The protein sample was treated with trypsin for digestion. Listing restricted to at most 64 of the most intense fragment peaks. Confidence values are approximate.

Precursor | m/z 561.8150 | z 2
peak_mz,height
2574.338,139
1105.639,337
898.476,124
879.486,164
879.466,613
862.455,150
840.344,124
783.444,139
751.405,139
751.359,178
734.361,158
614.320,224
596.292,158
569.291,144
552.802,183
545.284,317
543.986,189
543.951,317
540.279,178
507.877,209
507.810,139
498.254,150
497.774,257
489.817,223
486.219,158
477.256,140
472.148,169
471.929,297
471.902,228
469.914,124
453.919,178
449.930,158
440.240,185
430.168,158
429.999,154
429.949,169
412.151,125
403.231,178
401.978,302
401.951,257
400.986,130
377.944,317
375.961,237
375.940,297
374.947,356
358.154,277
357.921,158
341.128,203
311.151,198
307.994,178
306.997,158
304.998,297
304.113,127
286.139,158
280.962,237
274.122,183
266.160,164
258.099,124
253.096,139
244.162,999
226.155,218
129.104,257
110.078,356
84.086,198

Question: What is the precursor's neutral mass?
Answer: It is 1121.615 Da, since (m/z − 1.00728) × 2 gives that value.

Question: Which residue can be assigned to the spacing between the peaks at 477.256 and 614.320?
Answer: The step is 137.064; histidine (H) has residue mass 137.059 and matches it.

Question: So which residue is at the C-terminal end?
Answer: Lysine, i.e. K.

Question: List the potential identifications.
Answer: KPNHHHKPK
Confidence: 98%

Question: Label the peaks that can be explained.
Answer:
226.155 b(2)
244.162 y(2)
440.240 b(7) 2+
477.256 b(4)
486.219 internal PNHH
497.774 y(8) 2+
540.279 internal HHHK
552.802 p-H2O 2+
614.320 b(5)
734.361 b(6)-NH3
783.444 y(6)
862.455 b(7)-NH3
879.466 b(7)

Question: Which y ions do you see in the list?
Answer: y2, y6 and y8.